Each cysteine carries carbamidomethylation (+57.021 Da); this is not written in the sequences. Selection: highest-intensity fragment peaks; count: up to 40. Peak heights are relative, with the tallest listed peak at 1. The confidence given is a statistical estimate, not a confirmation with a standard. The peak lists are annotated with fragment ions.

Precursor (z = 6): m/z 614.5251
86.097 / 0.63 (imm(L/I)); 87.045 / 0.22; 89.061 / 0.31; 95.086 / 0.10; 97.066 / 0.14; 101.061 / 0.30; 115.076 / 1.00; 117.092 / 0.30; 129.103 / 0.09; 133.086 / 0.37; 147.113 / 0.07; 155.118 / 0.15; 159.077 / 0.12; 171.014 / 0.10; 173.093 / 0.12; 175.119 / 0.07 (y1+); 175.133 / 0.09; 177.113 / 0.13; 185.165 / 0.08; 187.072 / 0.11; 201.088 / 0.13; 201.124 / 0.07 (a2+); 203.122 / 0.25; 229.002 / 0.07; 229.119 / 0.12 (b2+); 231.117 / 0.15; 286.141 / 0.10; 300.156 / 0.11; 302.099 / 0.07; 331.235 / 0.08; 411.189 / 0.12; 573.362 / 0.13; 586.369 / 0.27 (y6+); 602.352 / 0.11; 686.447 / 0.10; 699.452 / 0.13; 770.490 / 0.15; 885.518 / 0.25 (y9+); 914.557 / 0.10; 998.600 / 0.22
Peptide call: LDRHQSALVAALVNTRGLTELIVLNVGLEAGIIGR, probability 60%; or another sequence or form, probability 40%
Neutral mass: 3681.107 Da

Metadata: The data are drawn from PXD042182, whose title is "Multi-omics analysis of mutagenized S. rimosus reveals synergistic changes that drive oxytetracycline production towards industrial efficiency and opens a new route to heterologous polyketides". The sample was sourced from Streptomyces rimosus subsp. rimosus. Recorded for this sample: material: cells. Proteolysis was carried out with trypsin. These spectra were measured on Q Exactive HF. Fragment peaks have been charge-reduced to 1+ wherever their charge could be determined.